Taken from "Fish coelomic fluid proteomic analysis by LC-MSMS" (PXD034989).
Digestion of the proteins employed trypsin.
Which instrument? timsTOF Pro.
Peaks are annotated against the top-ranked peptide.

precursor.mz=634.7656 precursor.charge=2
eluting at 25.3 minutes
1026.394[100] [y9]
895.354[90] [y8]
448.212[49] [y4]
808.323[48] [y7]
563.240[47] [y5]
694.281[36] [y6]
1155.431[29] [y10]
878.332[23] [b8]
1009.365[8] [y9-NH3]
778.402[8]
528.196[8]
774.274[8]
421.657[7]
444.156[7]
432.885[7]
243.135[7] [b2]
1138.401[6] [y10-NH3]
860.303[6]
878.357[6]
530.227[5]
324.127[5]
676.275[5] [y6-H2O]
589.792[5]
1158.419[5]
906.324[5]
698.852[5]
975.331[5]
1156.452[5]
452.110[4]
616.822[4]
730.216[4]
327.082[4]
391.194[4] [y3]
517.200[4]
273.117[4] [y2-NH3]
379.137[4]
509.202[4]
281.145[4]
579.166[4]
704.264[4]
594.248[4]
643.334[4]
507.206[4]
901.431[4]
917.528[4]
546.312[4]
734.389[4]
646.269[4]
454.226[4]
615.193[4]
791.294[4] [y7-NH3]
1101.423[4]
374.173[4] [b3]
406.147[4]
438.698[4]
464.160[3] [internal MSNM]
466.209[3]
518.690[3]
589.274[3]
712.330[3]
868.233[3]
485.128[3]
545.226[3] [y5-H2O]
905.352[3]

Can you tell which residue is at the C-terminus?
Arginine, R.

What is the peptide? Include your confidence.
- IEMSNMDGTDR (0.99)

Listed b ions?
b2, b3 and b8.

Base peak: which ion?
At m/z 1026.394: y9, corresponding to the last 9 residues (MSNMDGTDR), charge 1+.